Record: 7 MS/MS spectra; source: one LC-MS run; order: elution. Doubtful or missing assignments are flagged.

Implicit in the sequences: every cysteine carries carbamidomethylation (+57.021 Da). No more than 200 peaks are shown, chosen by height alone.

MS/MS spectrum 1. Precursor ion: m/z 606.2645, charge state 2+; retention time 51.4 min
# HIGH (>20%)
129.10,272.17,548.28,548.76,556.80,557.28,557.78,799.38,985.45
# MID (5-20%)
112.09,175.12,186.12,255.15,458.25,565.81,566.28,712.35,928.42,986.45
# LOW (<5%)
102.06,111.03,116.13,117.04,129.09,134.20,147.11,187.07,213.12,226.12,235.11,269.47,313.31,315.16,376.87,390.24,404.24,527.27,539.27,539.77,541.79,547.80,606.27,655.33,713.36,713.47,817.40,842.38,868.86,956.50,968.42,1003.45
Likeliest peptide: KGESGQS(+79.97)WPR (secure)
Monoisotopic mass: 1210.5132 Da
Intensity explained: 55%
Ions assigned:
175.12: y1 +R
272.17: y2 +P
458.25: y3 +W
186.12: b2 +KG
315.16: b3 +E
255.15: y2-NH3
527.27: y4-H3PO4
655.33: y5-H3PO4
712.35: y6-H3PO4
799.38: y7-H3PO4
928.42: y8-H3PO4
985.45: y9-H3PO4
842.38: b8-H3PO4
557.28: prec-H3PO4 2+
187.07: int(GE)
102.06: E immonium
112.09: R-NH3 immonium
557.78: prec-H3PO4 2+ iso1
713.36: y6-H3PO4 iso1
986.45: y9-H3PO4 iso1

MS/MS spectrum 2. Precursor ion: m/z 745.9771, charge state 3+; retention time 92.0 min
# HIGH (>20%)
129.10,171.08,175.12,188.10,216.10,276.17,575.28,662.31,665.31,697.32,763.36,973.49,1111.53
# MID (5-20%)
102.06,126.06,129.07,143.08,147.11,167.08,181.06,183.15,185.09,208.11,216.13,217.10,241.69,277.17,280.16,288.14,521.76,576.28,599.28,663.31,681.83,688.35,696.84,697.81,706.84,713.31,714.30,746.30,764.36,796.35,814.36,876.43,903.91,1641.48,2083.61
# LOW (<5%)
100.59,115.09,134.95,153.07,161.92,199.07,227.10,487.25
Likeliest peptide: NTGGDSKT(+79.97)APSS(+79.97)PLTSPSDTR (outside chance) / NTGGDS(+79.97)KTAPSS(+79.97)PLTSPSDTR (outside chance) / NTGGDSKTAPS(+79.97)S(+79.97)PLTSPSDTR (outside chance)
Ions assigned, assuming the first:
175.12: y1 +R
276.17: y2 +T
575.28: y5 +PSD
288.14: y5 2+
662.31: y6 +S
763.36: y7 +T
876.43: y8 +L
973.49: y9 +P
487.25: y9 2+
216.10: b2 +NT
521.76: y10-H3PO4 2+
199.07: b2-NH3
814.36: b9-H3PO4
188.10: a2
713.31: prec-H3PO4 3+
167.08: int(PS-H2O)
185.09: int(PS)
216.13: int(SK)
217.10: b2 iso1
277.17: y2 iso1
764.36: y7 iso1

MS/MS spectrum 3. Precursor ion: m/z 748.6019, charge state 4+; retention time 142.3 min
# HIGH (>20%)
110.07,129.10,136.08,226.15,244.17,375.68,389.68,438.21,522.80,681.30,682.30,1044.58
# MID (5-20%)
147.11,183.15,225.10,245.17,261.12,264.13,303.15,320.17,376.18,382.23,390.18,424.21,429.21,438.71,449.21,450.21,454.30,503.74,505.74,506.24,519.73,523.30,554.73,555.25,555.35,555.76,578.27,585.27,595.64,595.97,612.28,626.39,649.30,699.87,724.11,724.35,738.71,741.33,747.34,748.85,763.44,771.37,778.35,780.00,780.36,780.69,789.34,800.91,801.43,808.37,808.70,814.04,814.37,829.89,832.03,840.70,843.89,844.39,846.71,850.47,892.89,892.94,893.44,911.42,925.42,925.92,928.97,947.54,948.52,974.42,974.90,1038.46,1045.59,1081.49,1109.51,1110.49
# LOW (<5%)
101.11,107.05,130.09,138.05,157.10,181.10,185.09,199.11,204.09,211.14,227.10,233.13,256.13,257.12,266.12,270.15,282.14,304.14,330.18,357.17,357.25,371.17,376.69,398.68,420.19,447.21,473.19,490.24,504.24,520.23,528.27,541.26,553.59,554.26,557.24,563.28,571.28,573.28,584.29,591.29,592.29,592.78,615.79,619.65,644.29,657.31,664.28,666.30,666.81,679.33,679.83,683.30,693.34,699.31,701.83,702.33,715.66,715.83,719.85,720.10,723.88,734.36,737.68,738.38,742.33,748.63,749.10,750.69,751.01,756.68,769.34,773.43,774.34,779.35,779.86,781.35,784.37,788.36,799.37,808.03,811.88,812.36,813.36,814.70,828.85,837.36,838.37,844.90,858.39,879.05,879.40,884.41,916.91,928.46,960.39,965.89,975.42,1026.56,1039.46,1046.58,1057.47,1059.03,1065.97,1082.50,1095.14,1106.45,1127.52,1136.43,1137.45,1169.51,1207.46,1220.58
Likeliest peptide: YREYS(+79.97)PPYAPSHQQYPPSHATPLPK (secure)
Monoisotopic mass: 2990.3753 Da
Intensity explained: 68%
Ions assigned:
147.11: y1 +K
244.17: y2 +P
357.25: y3 +L
454.30: y4 +P
555.35: y5 +T
626.39: y6 +A
763.44: y7 +H
382.23: y7 2+
850.47: y8 +S
947.54: y9 +P
1044.58: y10 +P
522.80: y10 2+
800.91: y14 2+
563.28: y15 3+ +S
892.94: y16 2+ +P
595.64: y16 3+
928.46: y17 2+ +A
738.38: y20 3+ +PPY
320.17: b2 +YR
449.21: b3 +E
612.28: b4 +Y
1136.43: b8
828.85: b13 2+
892.89: b14 2+ +Q
974.42: b15 2+ +Y
789.34: b19 3+
846.71: b21 3+ +AT
879.05: b22 3+ +P
129.10: y1-H2O
130.09: y1-NH3
226.15: y2-H2O
1026.56: y10-H2O
723.88: y13-NH3 2+
303.15: b2-NH3
681.30: b5-H3PO4
778.35: b6-H3PO4
389.68: b6-H3PO4 2+
438.21: b7-H3PO4 2+
1038.46: b8-H3PO4
519.73: b8-H3PO4 2+
1109.51: b9-H3PO4
555.25: b9-H3PO4 2+
715.83: b12-H3PO4 2+
843.89: b14-H3PO4 2+
925.42: b15-H3PO4 2+
965.89: b15-NH3 2+
1065.97: b18-H3PO4 2+
1106.45: b18-NH3 2+
1220.58: b21-H3PO4 2+
724.11: prec-H3PO4 4+
157.10: int(PS-CO)
181.10: int(TP-H2O)
183.15: int(PL-CO)
185.09: int(PS)
199.11: int(TP)
211.14: int(PL)
225.10: int(SH)
233.13: int(PY-CO)
256.13: int(APS)
257.12: int(QQ)
261.12: int(PY)
264.13: int(PPS-H2O)
266.12: int(HQ)
270.15: int(ATP)
282.14: int(PPS)
420.19: int(QQY)
450.21: int(PSHQ)
490.24: int(PPSHA)
557.24: int(HQQY)
578.27: int(PSHQQ)
591.29: int(PPSHAT)
741.33: int(PSHQQY)
101.11: K immonium
110.07: H immonium
136.08: Y immonium
245.17: y2 iso1
390.18: b6-H3PO4 2+ iso1
438.71: b7-H3PO4 2+ iso1
520.23: b8-H3PO4 2+ iso1
523.30: y10 2+ iso1
555.76: b9-H3PO4 2+ iso1
592.29: int(PPSHAT) iso1
595.97: y16 3+ iso1
682.30: b5-H3PO4 iso1
683.30: b5-H3PO4 iso2
742.33: int(PSHQQY) iso1
779.35: b6-H3PO4 iso1
844.39: b14-H3PO4 2+ iso1
844.90: b14-H3PO4 2+ iso2
893.44: y16 2+ iso1
925.92: b15-H3PO4 2+ iso1
928.97: y17 2+ iso1
1039.46: b8-H3PO4 iso1
1045.59: y10 iso1

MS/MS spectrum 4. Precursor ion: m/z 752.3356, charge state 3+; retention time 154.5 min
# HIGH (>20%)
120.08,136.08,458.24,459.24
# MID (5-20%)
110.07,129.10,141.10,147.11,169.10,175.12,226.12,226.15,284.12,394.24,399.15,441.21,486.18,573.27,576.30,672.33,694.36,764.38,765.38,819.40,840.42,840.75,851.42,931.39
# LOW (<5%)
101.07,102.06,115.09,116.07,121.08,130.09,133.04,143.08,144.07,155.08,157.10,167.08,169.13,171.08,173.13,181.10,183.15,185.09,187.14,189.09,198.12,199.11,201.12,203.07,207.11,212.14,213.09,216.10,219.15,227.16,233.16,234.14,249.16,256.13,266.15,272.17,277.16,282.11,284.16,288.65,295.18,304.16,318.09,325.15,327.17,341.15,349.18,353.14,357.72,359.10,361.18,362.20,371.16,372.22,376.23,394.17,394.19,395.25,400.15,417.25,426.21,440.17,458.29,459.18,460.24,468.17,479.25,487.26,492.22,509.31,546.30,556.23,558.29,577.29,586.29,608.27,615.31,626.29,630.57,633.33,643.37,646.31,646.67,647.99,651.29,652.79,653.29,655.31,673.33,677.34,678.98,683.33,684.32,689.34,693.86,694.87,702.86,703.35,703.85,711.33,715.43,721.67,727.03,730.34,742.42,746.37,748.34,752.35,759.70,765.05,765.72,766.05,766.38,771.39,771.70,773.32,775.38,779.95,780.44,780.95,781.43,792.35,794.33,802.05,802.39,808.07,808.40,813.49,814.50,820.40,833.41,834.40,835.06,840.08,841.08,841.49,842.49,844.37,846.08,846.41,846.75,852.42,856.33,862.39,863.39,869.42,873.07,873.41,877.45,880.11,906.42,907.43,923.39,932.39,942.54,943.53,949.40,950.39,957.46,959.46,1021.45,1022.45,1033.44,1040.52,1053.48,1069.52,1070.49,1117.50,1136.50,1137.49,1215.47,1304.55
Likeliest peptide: DTCYS(+79.97)PKPSVYLSTPSSASK (uncertain) / DTCYSPKPS(+79.97)VYLSTPSSASK (outside chance) / DT(+79.97)CYSPKPSVYLSTPSSASK (outside chance)
Ions assigned, assuming the first:
147.11: y1 +K
234.14: y2 +S
479.25: y5 +SSA
576.30: y6 +P
288.65: y6 2+
677.34: y7 +T
764.38: y8 +S
877.45: y9 +L
1040.52: y10 +Y
1070.49: y19 2+
1215.47: b10
129.10: y1-H2O
130.09: y1-NH3
558.29: y6-H2O
746.37: y8-H2O
359.10: b3-H2O
931.39: b8-H3PO4
1117.50: b10-H3PO4
923.39: b16-H2O 2+
189.09: a2
133.04: C(cam) immonium
136.08: Y immonium
765.38: y8 iso1

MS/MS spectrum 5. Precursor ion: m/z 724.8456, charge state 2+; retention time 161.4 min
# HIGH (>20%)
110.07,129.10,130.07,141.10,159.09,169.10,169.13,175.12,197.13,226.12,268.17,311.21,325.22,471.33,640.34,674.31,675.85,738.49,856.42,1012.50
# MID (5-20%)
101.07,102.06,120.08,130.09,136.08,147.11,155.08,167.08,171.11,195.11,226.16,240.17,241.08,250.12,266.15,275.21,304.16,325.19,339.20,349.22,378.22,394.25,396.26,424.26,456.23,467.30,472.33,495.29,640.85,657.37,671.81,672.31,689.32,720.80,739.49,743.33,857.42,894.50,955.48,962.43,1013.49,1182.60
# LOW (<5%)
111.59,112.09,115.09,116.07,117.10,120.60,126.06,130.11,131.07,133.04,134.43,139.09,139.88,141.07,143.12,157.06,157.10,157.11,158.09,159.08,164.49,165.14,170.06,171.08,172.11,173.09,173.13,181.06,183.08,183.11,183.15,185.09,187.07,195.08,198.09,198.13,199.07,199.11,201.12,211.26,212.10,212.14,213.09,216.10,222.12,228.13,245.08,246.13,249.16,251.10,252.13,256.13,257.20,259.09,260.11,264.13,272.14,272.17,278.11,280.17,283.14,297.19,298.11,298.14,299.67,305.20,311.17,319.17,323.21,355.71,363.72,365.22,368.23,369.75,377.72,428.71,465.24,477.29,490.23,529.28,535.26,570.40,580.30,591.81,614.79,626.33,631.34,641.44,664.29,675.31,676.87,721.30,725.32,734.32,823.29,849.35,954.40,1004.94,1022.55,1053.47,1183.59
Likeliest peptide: APGLGVLS(+79.97)PSGEER (secure)
Monoisotopic mass: 1447.6708 Da
Intensity explained: 38%
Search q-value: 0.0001
Ions assigned:
175.12: y1 +R
304.16: y2 +E
490.23: y4 +GE
674.31: y6 +PS
954.40: y8 +LS(+79.97)
1053.47: y9 +V
689.32: y13 2+
169.10: b2 +AP
226.12: b3 +G
339.20: b4 +L
495.29: b6 +GV
157.11: y1-H2O
158.09: y1-NH3
743.33: y7-H3PO4
823.29: y7-H2O
856.42: y8-H3PO4
428.71: y8-H3PO4 2+
955.48: y9-H3PO4
1012.50: y10-H3PO4
1182.60: y12-H3PO4
591.81: y12-H3PO4 2+
640.34: y13-H3PO4 2+
378.22: b5-H2O
477.29: b6-H2O
141.10: a2
311.21: a4
467.30: a6
675.85: prec-H3PO4 2+
228.13: int(GLG)
268.17: int(PGL)
325.19: int(PGLG)
424.26: int(PGLGV)
102.06: E immonium
112.09: R-NH3 immonium
675.31: y6 iso1
857.42: y8-H3PO4 iso1

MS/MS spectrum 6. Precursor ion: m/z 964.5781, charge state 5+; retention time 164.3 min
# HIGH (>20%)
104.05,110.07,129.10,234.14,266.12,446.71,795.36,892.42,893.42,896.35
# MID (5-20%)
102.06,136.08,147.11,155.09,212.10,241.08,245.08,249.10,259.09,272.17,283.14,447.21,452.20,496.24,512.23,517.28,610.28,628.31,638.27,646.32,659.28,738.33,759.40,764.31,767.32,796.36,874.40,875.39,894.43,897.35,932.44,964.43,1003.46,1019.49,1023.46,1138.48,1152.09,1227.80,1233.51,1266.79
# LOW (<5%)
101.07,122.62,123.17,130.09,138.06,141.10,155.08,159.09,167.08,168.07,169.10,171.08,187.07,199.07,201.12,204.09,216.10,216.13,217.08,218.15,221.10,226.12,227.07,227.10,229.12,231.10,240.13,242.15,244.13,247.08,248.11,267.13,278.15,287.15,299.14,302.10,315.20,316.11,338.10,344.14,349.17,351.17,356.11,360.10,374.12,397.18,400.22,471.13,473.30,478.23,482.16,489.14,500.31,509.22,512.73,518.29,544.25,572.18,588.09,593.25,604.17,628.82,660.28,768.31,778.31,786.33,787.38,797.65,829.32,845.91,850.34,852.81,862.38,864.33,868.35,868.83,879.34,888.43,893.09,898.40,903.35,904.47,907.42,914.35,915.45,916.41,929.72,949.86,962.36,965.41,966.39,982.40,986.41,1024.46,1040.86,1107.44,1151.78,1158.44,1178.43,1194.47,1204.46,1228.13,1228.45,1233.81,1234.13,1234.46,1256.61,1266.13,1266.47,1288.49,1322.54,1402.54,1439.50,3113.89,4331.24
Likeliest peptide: HQWGEEEPNSQMEKDHNS(+79.97)EDEDEDKYADDIDMPGQNFDSK (probable) / HQWGEEEPNSQMEKDHNSEDEDEDKY(+79.97)ADDIDMPGQNFDSK (outside chance)
Monoisotopic mass: 4817.8556 Da
Intensity explained: 73%
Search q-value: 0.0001
Ions assigned, assuming the first:
147.11: y1 +K
234.14: y2 +S
349.17: y3 +D
496.24: y4 +F
610.28: y5 +N
738.33: y6 +Q
795.36: y7 +G
892.42: y8 +P
446.71: y8 2+
1023.46: y9 +M
512.23: y9 2+
1138.48: y10 +D
266.12: b2 +HQ
452.20: b3 +W
509.22: b4 +G
638.27: b5 +E
767.32: b6 +E
896.35: b7 +E
1107.44: b9 +PN
1194.47: b10 +S
1322.54: b11 +Q
1151.78: b28 3+
1227.80: b30 3+ +DI
1266.13: b31 3+ +D
129.10: y1-H2O
130.09: y1-NH3
216.13: y2-H2O
478.23: y4-H2O
593.25: y5-NH3
874.40: y8-H2O
875.39: y8-NH3
768.31: y14-NH3 2+
248.11: b2-H2O
249.10: b2-NH3
1178.43: b19-NH3 2+
155.08: int(PG)
187.07: int(GE)
201.12: int(DI-CO)
212.10: int(PN)
216.10: int(SQ)
217.08: int(ED-CO)
227.07: int(ED-H2O)
227.10: int(EP)
229.12: int(DI)
231.10: int(EE-CO)
241.08: int(EE-H2O)
244.13: int(KD)
245.08: int(ED)
247.08: int(DM)
259.09: int(EE)
283.14: int(PGQ)
299.14: int(PNS)
302.10: int(ADD)
316.11: int(GEE)
344.14: int(DDI)
356.11: int(EDE-H2O)
360.10: int(DED)
374.12: int(EDE)
397.18: int(PGQN)
489.14: int(EDED)
544.25: int(PGQNF)
659.28: int(PGQNFD)
101.07: Q immonium
102.06: E immonium
104.05: M immonium
110.07: H immonium
136.08: Y immonium
159.09: W immonium
267.13: b2 iso1
447.21: y8 2+ iso1
512.73: y9 2+ iso1
660.28: int(PGQNFD) iso1
796.36: y7 iso1
893.42: y8 iso1
894.43: y8 iso2
897.35: b7 iso1
1024.46: y9 iso1
1228.13: b30 3+ iso1
1266.47: b31 3+ iso1

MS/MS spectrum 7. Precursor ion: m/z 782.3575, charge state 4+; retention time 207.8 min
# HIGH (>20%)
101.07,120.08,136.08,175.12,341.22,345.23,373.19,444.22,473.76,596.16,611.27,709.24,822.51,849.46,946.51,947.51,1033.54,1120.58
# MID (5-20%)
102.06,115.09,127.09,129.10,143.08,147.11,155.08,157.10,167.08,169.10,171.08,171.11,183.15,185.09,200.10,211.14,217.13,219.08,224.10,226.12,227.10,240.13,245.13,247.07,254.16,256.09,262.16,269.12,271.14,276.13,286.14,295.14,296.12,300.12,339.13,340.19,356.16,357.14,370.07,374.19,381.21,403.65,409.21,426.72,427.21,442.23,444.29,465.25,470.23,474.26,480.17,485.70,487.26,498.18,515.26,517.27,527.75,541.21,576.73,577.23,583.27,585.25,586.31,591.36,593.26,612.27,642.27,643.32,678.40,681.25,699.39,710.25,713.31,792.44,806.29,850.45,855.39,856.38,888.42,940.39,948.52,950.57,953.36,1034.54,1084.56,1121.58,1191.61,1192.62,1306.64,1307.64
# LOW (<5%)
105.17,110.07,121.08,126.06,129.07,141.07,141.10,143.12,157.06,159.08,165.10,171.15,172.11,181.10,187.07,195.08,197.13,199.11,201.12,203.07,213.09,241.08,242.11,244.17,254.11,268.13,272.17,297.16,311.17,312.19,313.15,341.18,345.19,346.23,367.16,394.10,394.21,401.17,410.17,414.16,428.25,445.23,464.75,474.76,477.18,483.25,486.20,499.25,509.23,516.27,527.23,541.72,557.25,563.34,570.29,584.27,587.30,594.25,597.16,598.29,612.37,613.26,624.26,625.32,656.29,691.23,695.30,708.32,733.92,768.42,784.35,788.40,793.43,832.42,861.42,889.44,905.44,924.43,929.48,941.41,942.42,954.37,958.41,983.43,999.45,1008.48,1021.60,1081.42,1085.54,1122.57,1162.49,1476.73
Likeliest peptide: SDS(+79.97)PEIPFQAAAGPSDGLDASSPGNSFVGLR (probable) / S(+79.97)DSPEIPFQAAAGPSDGLDASSPGNSFVGLR (outside chance)
Monoisotopic mass: 3125.3979 Da
Intensity explained: 66%
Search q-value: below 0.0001
Ions assigned, assuming the first:
175.12: y1 +R
345.23: y3 +GL
444.29: y4 +V
591.36: y5 +F
678.40: y6 +S
792.44: y7 +N
849.46: y8 +G
946.51: y9 +P
473.76: y9 2+
1033.54: y10 +S
517.27: y10 2+
1120.58: y11 +S
1191.61: y12 +A
1306.64: y13 +D
1476.73: y15 +GL
888.42: y18 2+ +PSD
203.07: b2 +SD
370.07: b3 +S(+79.97)
596.16: b5 +PE
709.24: b6 +I
806.29: b7 +P
953.36: b8 +F
1081.42: b9 +Q
832.42: y8-NH3
929.48: y9-NH3
464.75: y9-H2O 2+
465.25: y9-NH3 2+
587.30: y12-H2O 2+
498.18: b5-H3PO4
611.27: b6-H3PO4
691.23: b6-H2O
708.32: b7-H3PO4
855.39: b8-H3PO4
681.25: a6
115.09: int(AA-CO)
127.09: int(GP-CO)
129.07: int(AG)
129.10: int(VG-CO)
141.07: int(AS-H2O)
143.08: int(AA)
143.12: int(GL-CO)
155.08: int(GP)
157.10: int(VG)
159.08: int(AS)
167.08: int(PS-H2O)
171.11: int(GL)
172.11: int(QA-CO)
183.15: int(IP-CO)
185.09: int(PS)
187.07: int(DA)
199.11: int(PE-CO)
200.10: int(QA)
211.14: int(IP)
217.13: int(PF-CO)
224.10: int(GPS-H2O)
226.12: int(AGP)
227.10: int(PE)
242.11: int(GPS)
245.13: int(PF)
269.12: int(PGN)
271.14: int(QAA)
276.13: int(FQ)
286.14: int(DGL)
297.16: int(AAGP)
300.12: int(PSD)
313.15: int(AGPS)
340.19: int(PEI)
356.16: int(SPGN)
357.14: int(GPSD)
373.19: int(PFQ)
394.10: int(S(+79.97)PE)
401.17: int(DGLD)
444.22: int(PFQA)
515.26: int(PFQAA)
585.25: int(PSDGLD)
101.07: Q immonium
102.06: E immonium
120.08: F immonium
121.08: F immonium iso1
346.23: y3 iso1
374.19: int(PFQ) iso1
445.23: int(PFQA) iso1
474.26: y9 2+ iso1
474.76: y9 2+ iso2
597.16: b5 iso1
612.27: b6-H3PO4 iso1
710.25: b6 iso1
850.45: y8 iso1
947.51: y9 iso1
948.52: y9 iso2
954.37: b8 iso1
1034.54: y10 iso1
1121.58: y11 iso1
1192.62: y12 iso1
1307.64: y13 iso1

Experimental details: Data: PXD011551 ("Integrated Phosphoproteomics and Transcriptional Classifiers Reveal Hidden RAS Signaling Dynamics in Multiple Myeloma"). Species sampled: Homo sapiens. Enzymatic digestion was performed using trypsin. The measurements used Q Exactive Plus as the mass spectrometer and HCD for fragmentation.